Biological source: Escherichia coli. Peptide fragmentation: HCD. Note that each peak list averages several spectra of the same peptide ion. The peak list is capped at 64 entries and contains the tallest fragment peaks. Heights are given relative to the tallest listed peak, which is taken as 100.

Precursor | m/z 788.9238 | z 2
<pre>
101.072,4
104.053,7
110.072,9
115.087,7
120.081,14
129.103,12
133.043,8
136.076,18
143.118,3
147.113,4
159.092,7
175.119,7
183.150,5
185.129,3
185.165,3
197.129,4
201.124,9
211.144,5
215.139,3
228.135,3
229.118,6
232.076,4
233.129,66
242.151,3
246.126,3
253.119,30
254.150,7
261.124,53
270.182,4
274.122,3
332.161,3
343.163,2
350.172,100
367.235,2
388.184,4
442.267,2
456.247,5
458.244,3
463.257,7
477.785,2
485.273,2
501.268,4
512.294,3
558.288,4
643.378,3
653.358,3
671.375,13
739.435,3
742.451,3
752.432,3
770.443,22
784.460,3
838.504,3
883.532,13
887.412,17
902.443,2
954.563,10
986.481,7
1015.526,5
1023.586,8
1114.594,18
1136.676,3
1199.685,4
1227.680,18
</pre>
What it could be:
1) SKGDLGLVIAC[+57.0215]LPYA - almost certain
Mods: carbamidomethylation on C11
Chemical formula: C71H117N17O21S
Calculated mass: 1575.8331 Da
Share of listed intensity explained: 74%
Backbone bonds with an ion: 10 of 14
Source protein: Large ribosomal subunit protein bL35 (rpmI, P0A7Q1)
Position in protein: 51-65
Taxon: Escherichia coli
Residues whose order the peaks leave open: S1-D4, Y14-A15
Interpreted peaks: imm(C(cam)) (133.04), imm(Y) (136.08), int LP-28 (183.15), int IA (185.13), int DL-28 (201.12), int LP (211.14), int DL (229.12), int AC[+57.0215] (232.08), int PY-28 (233.13), int C[+57.0215]L-28 (246.13), y(2) (253.12), int PY (261.12), int GLV (270.18), int C[+57.0215]L (274.12), y(3)-18 (332.16), int GDLG (343.16), y(3) (350.17), b(4) (388.18), b(9)^2 (442.27), int IAC[+57.0215]L (458.24), y(4) (463.26), b(10)^2 (477.79), b(5) (501.27), b(6) (558.29), a(7) (643.38), b(7)-18 (653.36), b(7) (671.38), a(8) (742.45), b(8)-18 (752.43), b(8) (770.44), b(9) (883.53), b(10) (954.56), b(11) (1114.59), a(12) (1199.69), b(12) (1227.68)